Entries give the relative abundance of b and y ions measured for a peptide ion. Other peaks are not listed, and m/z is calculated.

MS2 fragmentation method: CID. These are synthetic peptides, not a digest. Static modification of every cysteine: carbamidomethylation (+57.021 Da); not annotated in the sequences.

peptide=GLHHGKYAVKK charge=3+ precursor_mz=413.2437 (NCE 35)
147.1128; 18 = y1
171.1128; 9 = b2
275.2078; 6 = y2
304.6920; 24 = y5++
308.1717; 12 = b3
315.6772; 56 = b6++
368.7394; 12 = y6++
397.2502; 65 = y7++
432.7274; 12 = b8++
445.3133; 24 = y4
465.7796; 44 = y8++
482.2616; 18 = b9++
534.3091; 85 = y9++
546.3091; 100 = b10++
590.8511; 15 = y10++
608.3766; 32 = y5
630.3470; 15 = b6
793.4930; 6 = y7
963.5159; 9 = b9

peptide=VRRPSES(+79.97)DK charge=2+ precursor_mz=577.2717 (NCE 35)
256.1768; 1 = b2
262.1397; 1 = y2
363.2063; 3 = b6++
371.6364; 5 = y6++
412.2779; 4 = b3
429.1381; 2 = y3
446.7055; 1 = b7++
504.2189; 9 = b8++
509.3307; 2 = b4
527.7375; 100 = y8++
558.1807; 4 = y4
645.2127; 1 = y5
725.4053; 2 = b6
742.2655; 4 = y6
1007.4306; 3 = b8

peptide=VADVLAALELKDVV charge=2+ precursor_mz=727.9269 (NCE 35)
332.1816; 1 = y3
460.2766; 4 = y4
498.2922; 2 = b5
562.3397; 10 = b11++
569.3293; 3 = b6
573.3607; 3 = y5
619.8531; 100 = b12++
640.3665; 4 = b7
669.3874; 98 = b13++
678.3926; 1 = y13++
702.4033; 3 = y6
753.4505; 5 = b8
815.4873; 2 = y7
882.4931; 4 = b9
886.5244; 1 = y8
995.5771; 9 = b10
1123.6721; 12 = b11
1238.6991; 73 = b12
1337.7675; 5 = b13